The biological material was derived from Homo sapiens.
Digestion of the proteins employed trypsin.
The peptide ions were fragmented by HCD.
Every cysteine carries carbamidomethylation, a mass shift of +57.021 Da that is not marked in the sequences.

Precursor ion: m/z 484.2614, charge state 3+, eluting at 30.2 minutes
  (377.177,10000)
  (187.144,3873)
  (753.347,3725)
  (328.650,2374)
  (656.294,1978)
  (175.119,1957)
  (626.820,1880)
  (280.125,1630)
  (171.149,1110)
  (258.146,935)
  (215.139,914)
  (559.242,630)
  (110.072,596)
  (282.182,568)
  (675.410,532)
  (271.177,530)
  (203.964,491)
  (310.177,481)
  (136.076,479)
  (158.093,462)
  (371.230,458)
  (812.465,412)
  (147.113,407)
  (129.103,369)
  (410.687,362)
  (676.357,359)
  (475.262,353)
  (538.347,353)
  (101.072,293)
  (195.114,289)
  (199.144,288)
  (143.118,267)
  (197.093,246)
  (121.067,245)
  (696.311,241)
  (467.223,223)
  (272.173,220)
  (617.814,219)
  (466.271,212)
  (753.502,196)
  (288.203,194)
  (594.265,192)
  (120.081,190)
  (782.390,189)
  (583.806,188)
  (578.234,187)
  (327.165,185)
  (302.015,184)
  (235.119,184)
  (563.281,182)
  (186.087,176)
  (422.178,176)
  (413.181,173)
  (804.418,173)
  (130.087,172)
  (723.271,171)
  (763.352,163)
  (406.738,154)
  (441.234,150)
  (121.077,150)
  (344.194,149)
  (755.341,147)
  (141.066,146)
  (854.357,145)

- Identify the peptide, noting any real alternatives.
  VVSSEHHHHILR
ID confidence: 99%

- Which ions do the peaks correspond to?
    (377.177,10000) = ?
  (187.144,3873) = ?
  (753.347,3725) = ?
  (328.650,2374) = ?
  (656.294,1978) = ?
  (175.119,1957) = y1
  (626.820,1880) = y10^2+
  (280.125,1630) = ?
  (171.149,1110) = a2
  (258.146,935) = ?
  (215.139,914) = ?
  (559.242,630) = ?
  (110.072,596) = imm H
  (282.182,568) = ?
  (675.410,532) = y5
  (271.177,530) = y2-NH3
  (203.964,491) = ?
  (310.177,481) = ?
  (136.076,479) = ?
  (158.093,462) = y1-NH3
  (371.230,458) = ?
  (812.465,412) = y6
  (147.113,407) = ?
  (129.103,369) = ?
  (410.687,362) = ?
  (676.357,359) = y11^2+
  (475.262,353) = y7^2+
  (538.347,353) = y4
  (101.072,293) = ?
  (195.114,289) = ?
  (199.144,288) = b2
  (143.118,267) = ?
  (197.093,246) = ?
  (121.067,245) = ?
  (696.311,241) = ?
  (467.223,223) = ?
  (272.173,220) = ?
  (617.814,219) = y10-H2O^2+
  (466.271,212) = ?
  (753.502,196) = ?
  (288.203,194) = y2
  (594.265,192) = ?
  (120.081,190) = ?
  (782.390,189) = ?
  (583.806,188) = ?
  (578.234,187) = ?
  (327.165,185) = ?
  (302.015,184) = ?
  (235.119,184) = ?
  (563.281,182) = ?
  (186.087,176) = ?
  (422.178,176) = ?
  (413.181,173) = ?
  (804.418,173) = ?
  (130.087,172) = ?
  (723.271,171) = ?
  (763.352,163) = ?
  (406.738,154) = y6^2+
  (441.234,150) = ?
  (121.077,150) = ?
  (344.194,149) = ?
  (755.341,147) = ?
  (141.066,146) = ?
  (854.357,145) = ?

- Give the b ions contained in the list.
  b2.

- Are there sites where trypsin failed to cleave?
  It has none.